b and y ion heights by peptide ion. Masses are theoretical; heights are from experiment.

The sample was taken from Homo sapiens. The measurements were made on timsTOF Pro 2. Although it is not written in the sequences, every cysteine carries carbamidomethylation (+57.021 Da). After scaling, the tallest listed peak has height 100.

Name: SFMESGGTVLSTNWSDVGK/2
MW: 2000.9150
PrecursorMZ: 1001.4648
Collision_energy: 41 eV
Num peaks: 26
303.203 35 y3
366.148 19 b3
418.230 22 y4
495.191 19 b4
505.262 22 y5
582.223 25 b5
639.244 23 b6
691.341 39 y6
696.266 47 b7
797.313 10 b8
805.384 19 y7
896.382 100 b9
906.432 25 y8
993.464 68 y9
1009.466 24 b10
1096.498 17 b11
1106.548 25 y10
1197.546 17 b12
1205.616 10 y11
1306.664 22 y12
1311.589 34 b13
1363.685 19 y13
1420.707 33 y14
1497.668 21 b14
1507.739 20 y15
1636.781 5 y16

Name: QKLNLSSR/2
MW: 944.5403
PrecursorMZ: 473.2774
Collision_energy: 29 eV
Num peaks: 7
349.183 78 y3
370.245 100 b3
462.267 42 y4
576.310 52 y5
597.372 24 b5
689.394 58 y6
817.489 54 y7

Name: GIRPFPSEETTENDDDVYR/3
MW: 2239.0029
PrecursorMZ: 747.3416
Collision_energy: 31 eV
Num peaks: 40
327.214 26 b3
334.698 36 b6++
338.182 29 y2
437.251 37 y3
442.735 32 b8++
448.691 51 y7++
507.256 36 b9++
513.212 43 y8++
552.278 29 y4
557.780 37 b10++
563.736 52 y9++
571.335 49 b5
608.304 28 b11++
614.260 56 y10++
667.305 30 y5
668.388 25 b6
672.825 44 b12++
678.781 38 y11++
729.847 34 b13++
743.302 37 y12++
755.420 32 b7
782.332 60 y6
786.818 25 y13++
787.360 21 b14++
835.345 25 y14++
844.874 30 b15++
884.462 62 b8
896.374 84 y7
902.387 23 b16++
951.921 29 b17++
957.405 31 y16++
1013.505 100 b9
1025.417 21 y8
1033.453 22 b18++
1035.456 21 y17++
1114.553 28 b10
1126.465 43 y9
1215.600 21 b11
1227.512 29 y10
1356.555 11 y11

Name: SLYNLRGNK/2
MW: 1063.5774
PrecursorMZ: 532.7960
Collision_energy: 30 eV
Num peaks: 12
318.177 11 y3
364.187 13 b3
474.278 11 y4
478.230 11 b4
587.362 31 y5
591.314 7 b5
701.405 69 y6
747.415 2 b6
804.436 9 b7
864.469 100 y7
918.479 10 b8
977.553 10 y8

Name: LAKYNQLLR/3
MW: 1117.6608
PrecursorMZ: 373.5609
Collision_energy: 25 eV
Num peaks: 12
288.203 57 y2
313.223 25 b3
401.287 66 y3
467.777 55 y7++
476.287 42 b4
503.296 17 y8++
529.346 29 y4
590.330 23 b5
643.389 44 y5
718.388 12 b6
806.452 100 y6
934.547 21 y7

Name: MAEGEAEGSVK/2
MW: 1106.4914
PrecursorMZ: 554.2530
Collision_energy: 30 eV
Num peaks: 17
203.085 23 b2
246.181 15 y2
332.127 30 b3
333.213 16 y3
389.149 12 b4
390.235 40 y4
518.192 16 b5
519.277 22 y5
589.229 21 b6
590.314 42 y6
718.271 7 b7
719.357 27 y7
776.378 80 y8
862.325 11 b9
905.421 100 y9
961.393 7 b10
976.458 40 y10

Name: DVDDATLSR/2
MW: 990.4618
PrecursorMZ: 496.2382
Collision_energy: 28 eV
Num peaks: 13
215.103 4 b2
262.151 2 y2
330.130 3 b3
375.235 4 y3
445.157 2 b4
476.283 16 y4
516.194 1 b5
547.320 15 y5
617.241 1 b6
662.347 19 y6
730.325 1 b7
777.374 100 y7
876.442 1 y8

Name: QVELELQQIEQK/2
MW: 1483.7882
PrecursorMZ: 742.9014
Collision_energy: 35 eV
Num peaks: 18
228.134 83 b2
275.171 88 y2
357.177 47 b3
404.214 49 y3
470.261 59 b4
517.298 80 y4
599.304 81 b5
645.357 60 y5
712.388 41 b6
773.415 40 y6
840.446 100 b7
886.499 100 y7
968.505 21 b8
1015.542 92 y8
1128.626 47 y9
1210.631 47 b10
1257.668 79 y10
1356.737 45 y11

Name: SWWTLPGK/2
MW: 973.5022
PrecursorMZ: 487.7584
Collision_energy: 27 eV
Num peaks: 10
204.134 11 y2
274.119 17 b2
301.187 48 y3
414.271 18 y4
460.198 18 b3
515.319 24 y5
561.246 11 b4
701.398 100 y6
828.404 15 b7
887.477 9 y7

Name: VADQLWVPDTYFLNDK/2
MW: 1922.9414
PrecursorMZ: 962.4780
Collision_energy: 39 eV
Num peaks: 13
376.183 22 y3
414.198 48 b4
489.267 28 y4
527.282 75 b5
636.335 33 y5
713.362 43 b6
812.430 100 b7
900.446 49 y7
1015.473 13 y8
1112.526 91 y9
1211.594 24 y10
1397.674 21 y11
1548.773 14 b13

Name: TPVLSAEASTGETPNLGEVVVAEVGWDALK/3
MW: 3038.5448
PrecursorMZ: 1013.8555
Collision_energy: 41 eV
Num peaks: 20
446.261 71 y4
498.292 14 b5
632.340 52 y5
689.362 22 y6
698.372 14 b7
769.409 26 b8
788.430 43 y7
856.441 41 b9
898.483 56 y17++
917.473 36 y8
957.489 41 b10
988.510 100 y9
1013.528 40 y19++
1014.510 52 b11
1087.578 27 y10
1143.553 41 b12
1186.647 46 y11
1244.600 27 b13
1285.715 21 y12
1471.779 27 y14

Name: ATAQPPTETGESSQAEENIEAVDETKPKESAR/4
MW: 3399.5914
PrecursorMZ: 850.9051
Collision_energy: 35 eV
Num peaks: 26
344.193 39 y6++
372.188 92 b4
469.241 37 b5
523.285 43 y9++
630.333 86 y11++
665.852 45 y12++
667.341 43 b7
687.378 28 y6
730.373 73 y13++
786.915 72 y14++
796.384 50 b8
843.936 48 y15++
897.431 41 b9
908.458 67 y16++
916.521 17 y8
954.453 48 b10
972.979 100 y17++
1008.498 72 y18++
1072.527 52 y19++
1083.495 41 b11
1116.043 33 y20++
1159.559 30 y21++
1160.591 19 y10
1170.527 29 b12
1257.559 16 b13
1456.655 18 b15

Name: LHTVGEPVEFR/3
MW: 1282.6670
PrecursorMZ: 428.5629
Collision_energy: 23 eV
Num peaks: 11
322.187 28 y2
324.179 100 y5++
352.198 30 b3
451.230 46 y3
451.266 27 b4
508.288 12 b5
550.298 49 y4
637.330 29 b6
647.351 36 y5
734.383 7 b7
833.452 38 b8